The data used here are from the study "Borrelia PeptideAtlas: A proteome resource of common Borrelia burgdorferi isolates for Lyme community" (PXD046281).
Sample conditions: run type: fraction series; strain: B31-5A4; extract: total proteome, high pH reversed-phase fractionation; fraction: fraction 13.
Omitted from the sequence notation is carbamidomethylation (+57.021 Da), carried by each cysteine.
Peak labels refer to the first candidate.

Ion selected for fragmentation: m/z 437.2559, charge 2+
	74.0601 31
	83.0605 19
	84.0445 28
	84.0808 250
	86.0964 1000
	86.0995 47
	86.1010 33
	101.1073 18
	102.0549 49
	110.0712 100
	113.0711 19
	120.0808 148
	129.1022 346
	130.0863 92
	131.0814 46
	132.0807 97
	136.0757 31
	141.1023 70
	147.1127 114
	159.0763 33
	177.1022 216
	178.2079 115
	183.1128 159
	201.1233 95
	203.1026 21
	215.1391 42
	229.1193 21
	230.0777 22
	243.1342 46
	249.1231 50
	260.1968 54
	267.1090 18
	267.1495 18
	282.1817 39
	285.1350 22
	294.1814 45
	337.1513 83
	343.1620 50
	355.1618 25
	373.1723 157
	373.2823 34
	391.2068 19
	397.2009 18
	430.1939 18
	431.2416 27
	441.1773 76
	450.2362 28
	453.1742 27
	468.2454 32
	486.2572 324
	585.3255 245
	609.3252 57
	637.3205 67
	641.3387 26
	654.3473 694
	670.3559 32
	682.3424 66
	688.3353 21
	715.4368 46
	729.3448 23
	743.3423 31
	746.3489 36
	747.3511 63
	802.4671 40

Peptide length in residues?
Number of residues: 8.

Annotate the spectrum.
84.0445 imm(Q-NH3) | 84.0808 imm(K-NH3) | 86.0964 imm(L/I) | 101.1073 imm(K) | 129.1022 y1-H2O | 130.0863 y1-NH3 | 147.1127 y1 | 201.1233 a2 | 229.1193 b2 | 260.1968 y2 | 355.1618 b4-H2O | 373.1723 b4 | 468.2454 b5-H2O | 486.2572 b5

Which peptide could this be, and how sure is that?
  N[Deamidated]LGSIQLK	near certain

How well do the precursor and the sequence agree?
Using the theoretical m/z of 437.2556, one obtains an error of +0.6 ppm.

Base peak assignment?
You are looking at imm(L/I) at m/z 86.0964, which corresponds to the immonium ion of leucine or isoleucine.

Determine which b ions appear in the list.
b2, b4 and b5.